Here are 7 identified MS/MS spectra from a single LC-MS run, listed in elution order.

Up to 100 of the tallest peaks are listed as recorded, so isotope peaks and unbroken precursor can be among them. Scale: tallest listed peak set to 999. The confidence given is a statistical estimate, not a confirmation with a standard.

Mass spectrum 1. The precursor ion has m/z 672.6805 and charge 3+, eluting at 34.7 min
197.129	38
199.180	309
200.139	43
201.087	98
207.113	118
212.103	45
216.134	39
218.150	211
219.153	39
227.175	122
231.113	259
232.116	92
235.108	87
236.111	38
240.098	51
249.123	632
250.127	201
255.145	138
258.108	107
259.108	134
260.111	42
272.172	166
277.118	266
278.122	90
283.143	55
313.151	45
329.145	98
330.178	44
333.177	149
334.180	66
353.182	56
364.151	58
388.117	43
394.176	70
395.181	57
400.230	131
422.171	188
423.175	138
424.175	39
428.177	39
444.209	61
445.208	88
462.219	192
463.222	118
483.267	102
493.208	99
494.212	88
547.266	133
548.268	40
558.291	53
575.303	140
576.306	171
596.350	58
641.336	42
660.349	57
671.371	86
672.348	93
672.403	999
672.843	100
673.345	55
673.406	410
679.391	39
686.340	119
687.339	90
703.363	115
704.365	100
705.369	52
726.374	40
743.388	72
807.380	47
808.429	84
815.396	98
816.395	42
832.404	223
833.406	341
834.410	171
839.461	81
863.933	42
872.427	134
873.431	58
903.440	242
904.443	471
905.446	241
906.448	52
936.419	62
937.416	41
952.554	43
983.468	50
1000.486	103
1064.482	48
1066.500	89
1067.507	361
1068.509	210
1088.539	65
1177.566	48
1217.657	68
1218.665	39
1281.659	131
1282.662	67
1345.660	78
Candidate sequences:
#1 ILDSKNPALQEM(ox)IM(ox)GAPR - 99%
Calculated mass: 2015.0180 Da; Protein match: Histidine--tRNA ligase (hisS, Q8KFT6); Precursor neutral mass: 2015.020 Da; Order not fixed by the main ion series: D3-N6, P7-A8, G15-A16, P17-R18
Peak identities: 199.180 (a2), 227.175 (b2), 255.145 (y2-NH3), 272.172 (y2), 400.230 (y4), 483.267 (y5-CH4SO), 547.266 (y5), 548.268 (y5 iso1), 596.350 (y6-CH4SO), 660.349 (y6), 743.388 (y7-CH4SO), 807.380 (y7), 839.461 (b8), 863.933 (b16-H2O(2+)), 872.427 (y8-CH4SO), 873.431 (y8-CH4SO iso1), 936.419 (y8), 937.416 (y8 iso1), 952.554 (b9), 1000.486 (y9-CH4SO), 1064.482 (y9), 1177.566 (y10), 1281.659 (y12-CH4SO), 1282.662 (y12-CH4SO iso1), 1345.660 (y12)
Probably mixed in: EFYAEQIEDAK [z=2] - 218.150 (y2), 277.118 (b2), 333.177 (y3), 462.219 (y4), 575.303 (y5), 703.363 (y6), 832.404 (y7), 903.440 (y8), 1066.500 (y9)

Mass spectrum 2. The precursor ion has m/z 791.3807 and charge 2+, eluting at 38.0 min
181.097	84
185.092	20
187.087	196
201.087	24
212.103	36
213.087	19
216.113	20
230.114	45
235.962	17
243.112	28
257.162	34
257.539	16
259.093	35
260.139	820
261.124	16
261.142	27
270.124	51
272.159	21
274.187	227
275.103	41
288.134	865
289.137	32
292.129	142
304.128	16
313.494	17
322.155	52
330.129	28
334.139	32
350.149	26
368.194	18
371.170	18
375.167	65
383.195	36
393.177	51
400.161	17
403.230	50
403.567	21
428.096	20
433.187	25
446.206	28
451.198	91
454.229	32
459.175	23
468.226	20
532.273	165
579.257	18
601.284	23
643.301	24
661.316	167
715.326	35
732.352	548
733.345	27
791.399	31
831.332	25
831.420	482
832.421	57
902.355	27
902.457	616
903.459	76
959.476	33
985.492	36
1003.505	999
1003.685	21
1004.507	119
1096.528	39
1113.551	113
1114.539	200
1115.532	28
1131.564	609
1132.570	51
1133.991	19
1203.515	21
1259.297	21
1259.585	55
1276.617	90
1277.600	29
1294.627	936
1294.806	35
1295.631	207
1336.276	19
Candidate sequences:
#1 TWYQTAVAEEEVR - 99%
Calculated mass: 1580.7471 Da; Protein match: N-acetylmuramoyl-L-alanine amidase (CT1225, Q8KD30); Precursor neutral mass: 1580.747 Da; Order not fixed by the main ion series: T1-W2, V12-R13
Peak identities: 201.087 (int AE), 212.103 (int QT-H2O), 230.114 (int QT), 257.162 (y2-NH3), 259.093 (int EE), 260.139 (a2), 261.142 (a2 iso1), 270.124 (b2-H2O), 272.159 (int TAV), 274.187 (y2), 288.134 (b2), 289.137 (b2 iso1), 292.129 (int YQ), 322.155 (int WY-CO), 330.129 (int AEE), 350.149 (int WY), 375.167 (int YQT-H2O), 393.177 (int YQT), 403.230 (y3), 433.187 (b3-H2O), 451.198 (b3), 459.175 (int AEEE), 532.273 (y4), 579.257 (b4), 643.301 (y5-H2O), 661.316 (y5), 715.326 (y6-NH3), 732.352 (y6), 831.420 (y7), 832.421 (y7 iso1), 902.457 (y8), 903.459 (y8 iso1), 985.492 (y9-H2O), 1003.505 (y9), 1004.507 (y9 iso1), 1113.551 (y10-H2O), 1114.539 (y10-NH3), 1131.564 (y10), 1132.570 (y10 iso1), 1276.617 (y11-H2O), 1277.600 (y11-NH3), 1294.627 (y11), 1295.631 (y11 iso1)

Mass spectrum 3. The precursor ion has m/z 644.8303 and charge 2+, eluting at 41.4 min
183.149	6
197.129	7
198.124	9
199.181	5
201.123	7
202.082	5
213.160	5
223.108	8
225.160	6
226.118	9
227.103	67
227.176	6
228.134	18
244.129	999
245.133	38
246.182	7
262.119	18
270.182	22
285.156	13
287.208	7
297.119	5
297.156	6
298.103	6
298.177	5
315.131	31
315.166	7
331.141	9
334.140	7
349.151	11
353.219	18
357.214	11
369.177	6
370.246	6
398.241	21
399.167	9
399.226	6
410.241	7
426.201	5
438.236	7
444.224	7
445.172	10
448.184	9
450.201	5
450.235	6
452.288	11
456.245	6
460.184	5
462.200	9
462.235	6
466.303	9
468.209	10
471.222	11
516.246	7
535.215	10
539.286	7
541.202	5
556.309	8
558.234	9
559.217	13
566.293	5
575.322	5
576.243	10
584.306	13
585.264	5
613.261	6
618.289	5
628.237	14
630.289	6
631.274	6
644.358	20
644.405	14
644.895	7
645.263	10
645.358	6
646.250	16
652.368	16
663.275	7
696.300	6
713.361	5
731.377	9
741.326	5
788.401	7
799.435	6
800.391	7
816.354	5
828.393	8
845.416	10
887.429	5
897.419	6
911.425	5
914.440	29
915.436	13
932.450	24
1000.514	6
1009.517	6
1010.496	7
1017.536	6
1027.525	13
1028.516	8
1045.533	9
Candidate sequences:
#1 LGVQGEFNSLPQ - 90%
Calculated mass: 1287.6459 Da; Protein match: Cold shock-like protein CspG (cpsG, Q8KES2); Precursor neutral mass: 1287.646 Da; Order not fixed by the main ion series: L1-V3, G5-E6, P11-Q12
Peak identities: 201.123 (int SL), 202.082 (int NS), 226.118 (y2-H2O), 227.103 (y2-NH3), 228.134 (int VQ), 244.129 (y2), 245.133 (y2 iso1), 262.119 (int FN), 270.182 (b3), 285.156 (int GVQ), 297.119 (int QGE-H2O), 297.156 (int NSL-H2O), 298.177 (int SLP), 315.131 (int QGE), 315.166 (int NSL), 331.141 (int FNS-H2O), 334.140 (int GEF), 349.151 (int FNS), 357.214 (y3), 370.246 (a4), 398.241 (b4), 438.236 (b5-NH3), 448.184 (int GEFN), 462.200 (int QGEF), 462.235 (int FNSL), 556.309 (a6), 566.293 (b6-H2O), 584.306 (b6), 713.361 (b7-H2O), 731.377 (b7), 828.393 (b8-NH3), 845.416 (b8), 914.440 (b9-H2O), 915.436 (b9-H2O iso1), 932.450 (b9), 1017.536 (a10), 1027.525 (b10-H2O), 1028.516 (b10-NH3), 1045.533 (b10)

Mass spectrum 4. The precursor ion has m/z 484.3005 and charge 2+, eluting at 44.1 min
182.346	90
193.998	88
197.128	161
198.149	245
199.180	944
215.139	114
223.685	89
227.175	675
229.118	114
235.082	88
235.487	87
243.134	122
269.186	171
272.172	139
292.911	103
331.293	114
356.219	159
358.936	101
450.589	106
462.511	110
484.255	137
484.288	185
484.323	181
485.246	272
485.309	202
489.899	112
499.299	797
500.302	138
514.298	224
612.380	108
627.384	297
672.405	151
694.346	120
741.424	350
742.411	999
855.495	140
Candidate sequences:
#1 LLEIPGIGR - 90%
Calculated mass: 966.5862 Da; Protein match: ATP-dependent RecD2 DNA helicase (recD2, Q8KCL3); Precursor neutral mass: 966.586 Da; Order not fixed by the main ion series: P5-R9
Peak identities: 199.180 (a2), 215.139 (int LE-CO), 227.175 (b2), 243.134 (int LE), 356.219 (b3), 499.299 (y5), 500.302 (y5 iso1), 612.380 (y6), 741.424 (y7)

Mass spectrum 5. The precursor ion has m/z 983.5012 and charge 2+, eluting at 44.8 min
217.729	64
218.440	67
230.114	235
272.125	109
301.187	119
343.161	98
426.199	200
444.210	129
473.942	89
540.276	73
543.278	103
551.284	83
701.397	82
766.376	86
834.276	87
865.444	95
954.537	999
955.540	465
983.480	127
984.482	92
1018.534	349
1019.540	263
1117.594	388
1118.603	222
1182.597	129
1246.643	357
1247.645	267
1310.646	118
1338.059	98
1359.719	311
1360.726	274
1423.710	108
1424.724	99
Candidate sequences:
#1 TAGVDVIEYPGVLSGVSM(ox)R - 90%
Calculated mass: 1964.9877 Da; Protein match: Receptor, putative (CT0423, Q8KFA4); Precursor neutral mass: 1964.988 Da; Order not fixed by the main ion series: T1-G3, V4-D5, E8-Y9, P10-R19
Peak identities: 230.114 (b3), 272.125 (int GVD), 343.161 (int AGVD), 426.199 (b5-H2O), 444.210 (b5), 543.278 (b6), 701.397 (y7-CH4SO), 954.537 (y10-CH4SO), 955.540 (y10-CH4SO iso1), 1018.534 (y10), 1019.540 (y10 iso1), 1117.594 (y11-CH4SO), 1118.603 (y11-CH4SO iso1), 1246.643 (y12-CH4SO), 1247.645 (y12-CH4SO iso1), 1310.646 (y12)

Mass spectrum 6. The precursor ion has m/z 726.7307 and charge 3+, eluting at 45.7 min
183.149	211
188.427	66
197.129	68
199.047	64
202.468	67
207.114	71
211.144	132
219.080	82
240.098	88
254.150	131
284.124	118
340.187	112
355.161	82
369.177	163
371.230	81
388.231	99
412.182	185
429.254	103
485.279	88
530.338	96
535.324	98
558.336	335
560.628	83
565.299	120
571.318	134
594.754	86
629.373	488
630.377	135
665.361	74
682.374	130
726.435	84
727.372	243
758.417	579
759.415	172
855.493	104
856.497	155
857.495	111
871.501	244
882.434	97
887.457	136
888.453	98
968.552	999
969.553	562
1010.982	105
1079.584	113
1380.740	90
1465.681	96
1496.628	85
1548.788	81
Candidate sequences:
#1 ESIGLTVVGPEQPLEAGIVNR - 90%
Calculated mass: 2177.1692 Da; Protein match: Phosphoribosylamine--glycine ligase (purD, Q8KBV8); Precursor neutral mass: 2177.170 Da; Order not fixed by the main ion series: E1-Q12, G17-I18, V19-R21
Peak identities: 183.149 (int PL-CO), 211.144 (int PL), 254.150 (int VGP), 284.124 (int GPE), 340.187 (int PLE), 355.161 (int PEQ), 369.177 (b4-H2O), 371.230 (int SIGL), 388.231 (y3), 412.182 (int GPEQ), 558.336 (y5), 565.299 (int PEQPL), 629.373 (y6), 630.377 (y6 iso1), 682.374 (b7-H2O), 758.417 (y7), 759.415 (y7 iso1), 871.501 (y8), 968.552 (y9), 969.553 (y9 iso1), 1079.584 (y10-NH3)

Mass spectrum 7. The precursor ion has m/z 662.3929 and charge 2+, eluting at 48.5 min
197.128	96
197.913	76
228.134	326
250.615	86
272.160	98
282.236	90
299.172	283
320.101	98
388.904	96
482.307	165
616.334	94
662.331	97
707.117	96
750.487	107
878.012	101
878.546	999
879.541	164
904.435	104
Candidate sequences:
#1 LNAFPLSVPPLR - 90%
Calculated mass: 1322.7711 Da; Protein match: Sigma-54-dependent transcriptional regulator (CT0108, Q8KG60); Precursor neutral mass: 1322.771 Da; Order not fixed by the main ion series: L1-N2, P5-V8, P9-R12
Peak identities: 197.128 (int VP), 228.134 (b2), 299.172 (b3), 482.307 (y4), 878.546 (y8)

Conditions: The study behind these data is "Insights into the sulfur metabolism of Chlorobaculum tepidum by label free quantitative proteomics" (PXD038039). Derived from Chlorobaculum tepidum TLS. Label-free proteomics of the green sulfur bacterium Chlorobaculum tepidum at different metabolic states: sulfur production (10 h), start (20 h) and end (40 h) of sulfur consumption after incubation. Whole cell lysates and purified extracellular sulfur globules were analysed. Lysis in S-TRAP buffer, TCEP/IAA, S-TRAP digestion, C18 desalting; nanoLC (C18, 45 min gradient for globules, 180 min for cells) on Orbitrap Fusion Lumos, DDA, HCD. Conditions of this sample: material: extracellular sulfur globules; time: 20 hours post incubation. The protease used was trypsin. The spectra were recorded with HCD fragmentation.